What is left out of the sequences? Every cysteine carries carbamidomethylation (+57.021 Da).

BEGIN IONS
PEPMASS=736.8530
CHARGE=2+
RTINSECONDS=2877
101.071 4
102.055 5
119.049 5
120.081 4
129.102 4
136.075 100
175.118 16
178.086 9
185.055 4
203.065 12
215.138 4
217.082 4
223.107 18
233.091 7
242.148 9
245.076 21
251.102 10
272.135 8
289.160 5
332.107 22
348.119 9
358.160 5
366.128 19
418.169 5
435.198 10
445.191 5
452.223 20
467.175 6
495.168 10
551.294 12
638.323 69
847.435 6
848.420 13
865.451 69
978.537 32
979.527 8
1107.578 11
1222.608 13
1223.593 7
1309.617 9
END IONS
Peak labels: 175.118 y1+ +R | 289.160 y2+ +N | 452.223 y3+ +Y | 551.294 y4+ +V | 638.323 y5+ +S | 865.451 y7+ +QV | 978.537 y8+ +L | 1107.578 y9+ +E | 1222.608 y10+ +D | 1309.617 y11+ +S | 251.102 b2+ +YS | 366.128 b3+ +D | 495.168 b4+ +E | 272.135 y2-NH3+ | 435.198 y3-NH3+ | 847.435 y7-H2O+ | 848.420 y7-NH3+ | 233.091 b2-H2O+ | 348.119 b3-H2O+ | 223.107 a2+ | 467.175 a4+ | 185.055 internal SD-H2O | 203.065 internal SD | 217.082 internal DE-CO | 242.148 internal LQ | 245.076 internal DE | 332.107 internal SDE | 358.160 internal DEL | 445.191 internal SDEL | 101.071 imm(Q) | 102.055 imm(E) | 136.075 imm(Y)
Call: YSDELQVSVYNR
Match probability: 0.99
Modified residues: none; Elemental formula: C64H97N17O23; From protein: Protein HflC (HMPREF9195_02292, A0AA87NSV3); Observed mass: 1471.691 Da; Stretches of unproven order: Q6-V7

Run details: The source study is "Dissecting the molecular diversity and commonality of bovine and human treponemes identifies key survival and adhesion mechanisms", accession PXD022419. Conditions of this sample: material: cell pellet. Enzyme: trypsin. Instrument used: Q Exactive.